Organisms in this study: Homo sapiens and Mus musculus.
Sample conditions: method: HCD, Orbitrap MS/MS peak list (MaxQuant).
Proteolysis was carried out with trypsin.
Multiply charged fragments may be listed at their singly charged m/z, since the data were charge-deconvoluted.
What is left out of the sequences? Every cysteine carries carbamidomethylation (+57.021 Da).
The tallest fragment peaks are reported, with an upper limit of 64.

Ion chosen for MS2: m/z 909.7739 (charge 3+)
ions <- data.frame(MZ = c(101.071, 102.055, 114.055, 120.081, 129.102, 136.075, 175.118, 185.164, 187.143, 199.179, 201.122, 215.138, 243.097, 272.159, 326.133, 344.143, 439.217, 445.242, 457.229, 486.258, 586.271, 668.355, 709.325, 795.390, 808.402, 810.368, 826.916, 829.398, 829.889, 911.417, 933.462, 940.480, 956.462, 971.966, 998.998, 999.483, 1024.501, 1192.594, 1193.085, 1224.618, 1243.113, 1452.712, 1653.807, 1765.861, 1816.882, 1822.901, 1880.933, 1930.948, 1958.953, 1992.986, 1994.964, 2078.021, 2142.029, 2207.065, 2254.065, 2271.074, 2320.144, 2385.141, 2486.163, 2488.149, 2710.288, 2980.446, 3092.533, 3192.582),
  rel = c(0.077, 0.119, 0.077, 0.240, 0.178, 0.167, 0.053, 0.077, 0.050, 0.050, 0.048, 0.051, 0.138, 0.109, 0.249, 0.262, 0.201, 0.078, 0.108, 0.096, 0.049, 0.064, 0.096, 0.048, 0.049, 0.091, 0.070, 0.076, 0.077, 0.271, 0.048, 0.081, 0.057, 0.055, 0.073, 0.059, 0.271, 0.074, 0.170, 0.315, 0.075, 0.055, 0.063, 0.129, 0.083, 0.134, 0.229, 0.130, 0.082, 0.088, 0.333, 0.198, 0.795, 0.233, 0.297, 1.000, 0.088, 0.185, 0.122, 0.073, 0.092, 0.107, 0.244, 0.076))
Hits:
1) (ac)-AETLEFNDIFQEVKGSM(ox)NDGRLR (prob. 90%)
Modified residues: acetylation on the N-terminus and oxidation on M17
Molecular formula: C116H183N33O41S
Organism: Mus musculus
Observed mass: 2726.300 Da
Residues the ladder does not order: D8-I9, F10-S16, M17-L22
Peak identities:
101.07,Imm-Q
102.06,Imm-E
114.06,b1
120.08,Imm-F
175.12,y1
187.14,internal TL-CO
215.14,internal TL
243.10,b2
326.13,b3-H2O
344.14,b3
439.22,y7^2
457.23,b4
586.27,b5
795.39,y20^3
826.92,y14^2
1192.59,y20^2
1243.11,y21^2
1880.93,y16
1994.96,y17
2142.03,y18
2207.07,y19-CH4SO
2254.07,y19-NH3
2271.07,y19